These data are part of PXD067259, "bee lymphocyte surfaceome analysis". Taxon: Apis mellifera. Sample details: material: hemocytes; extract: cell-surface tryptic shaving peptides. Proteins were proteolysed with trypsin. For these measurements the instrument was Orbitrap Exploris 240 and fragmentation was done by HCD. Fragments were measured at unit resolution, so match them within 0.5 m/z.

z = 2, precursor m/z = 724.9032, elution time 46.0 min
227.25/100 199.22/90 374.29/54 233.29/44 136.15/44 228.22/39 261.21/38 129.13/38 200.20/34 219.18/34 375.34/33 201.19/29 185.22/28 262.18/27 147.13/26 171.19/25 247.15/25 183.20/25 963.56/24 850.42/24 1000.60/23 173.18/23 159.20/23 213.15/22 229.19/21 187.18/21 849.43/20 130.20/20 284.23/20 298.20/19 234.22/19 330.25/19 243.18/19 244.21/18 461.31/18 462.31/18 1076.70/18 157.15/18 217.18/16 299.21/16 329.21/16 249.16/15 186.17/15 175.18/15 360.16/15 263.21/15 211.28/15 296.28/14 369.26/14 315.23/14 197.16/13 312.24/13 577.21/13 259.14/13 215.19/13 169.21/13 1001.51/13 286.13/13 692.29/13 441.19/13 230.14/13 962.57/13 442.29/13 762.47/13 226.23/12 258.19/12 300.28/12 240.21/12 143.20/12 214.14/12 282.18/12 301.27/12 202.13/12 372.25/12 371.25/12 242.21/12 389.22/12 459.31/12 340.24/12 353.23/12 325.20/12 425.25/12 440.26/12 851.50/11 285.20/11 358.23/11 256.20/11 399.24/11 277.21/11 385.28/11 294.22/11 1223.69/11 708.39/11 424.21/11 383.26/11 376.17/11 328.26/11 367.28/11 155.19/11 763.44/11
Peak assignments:
- 129.13: y1-18
- 147.13: y1
- 199.22: a2
- 227.25: b2
- 242.21: y2-18
- 243.18: y2-17
- 374.29: y3 or b3
- 459.31: a4
- 461.31: y4
- 762.47: y7
- 849.43: y8
- 962.57: y9
Proposed sequence: ILFLLSADDSNIK (prob. 98%)
Matched intensity: 22%
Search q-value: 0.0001
Order not shown by the fragments: F3-L4, A7-D9, S10-I12